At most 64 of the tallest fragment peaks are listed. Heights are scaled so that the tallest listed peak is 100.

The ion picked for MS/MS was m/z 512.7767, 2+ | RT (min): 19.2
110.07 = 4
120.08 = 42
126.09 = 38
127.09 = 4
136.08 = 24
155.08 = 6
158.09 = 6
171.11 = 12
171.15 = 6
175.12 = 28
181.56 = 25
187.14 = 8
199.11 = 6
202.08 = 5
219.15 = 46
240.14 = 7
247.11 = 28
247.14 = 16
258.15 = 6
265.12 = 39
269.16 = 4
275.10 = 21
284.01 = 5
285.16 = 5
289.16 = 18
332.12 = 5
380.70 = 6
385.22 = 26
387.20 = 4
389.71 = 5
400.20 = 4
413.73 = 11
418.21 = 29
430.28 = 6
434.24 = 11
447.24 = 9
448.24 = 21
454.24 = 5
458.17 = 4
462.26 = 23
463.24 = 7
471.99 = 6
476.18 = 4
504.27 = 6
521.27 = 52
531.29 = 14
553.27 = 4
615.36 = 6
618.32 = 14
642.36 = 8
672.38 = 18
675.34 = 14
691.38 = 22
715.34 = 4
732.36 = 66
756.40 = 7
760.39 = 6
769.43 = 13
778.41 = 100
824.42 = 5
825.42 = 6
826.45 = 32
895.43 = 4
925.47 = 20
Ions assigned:
* 120.08 = imm F
* 126.09 = imm K(ac)-NH3
* 158.09 = y1-NH3+
* 175.12 = y1+
* 219.15 = a2+
* 247.14 = b2+
* 380.70 = y7-H2O++
* 389.71 = y7++
* 434.24 = y4+
* 454.24 = y8-H2O++
* 463.24 = y8++
* 521.27 = y5+
* 691.38 = y6+
* 760.39 = y7-H2O+
* 778.41 = y7+
* 925.47 = y8+
Candidates, best first:
1) VFSK[Acetyl]SSTAR	99%
Molecular formula: C44H73N13O15
Calculated mass: 1023.5349 Da
Share of listed intensity explained: 40%
Bonds covered: 6 of 8
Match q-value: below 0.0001
Order not fixed by the main ion series: S6-A8

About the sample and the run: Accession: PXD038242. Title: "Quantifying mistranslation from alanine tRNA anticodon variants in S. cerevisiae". This one is from Saccharomyces cerevisiae. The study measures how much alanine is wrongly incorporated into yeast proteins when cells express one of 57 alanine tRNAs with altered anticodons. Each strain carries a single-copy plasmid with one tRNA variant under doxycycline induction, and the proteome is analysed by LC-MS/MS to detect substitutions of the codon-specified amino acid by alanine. Recorded for this sample: material: cells; medium: medium lacking leucine and uracil. Enzyme: trypsin. Instrument used: Orbitrap Eclipse. Fragmentation used: HCD.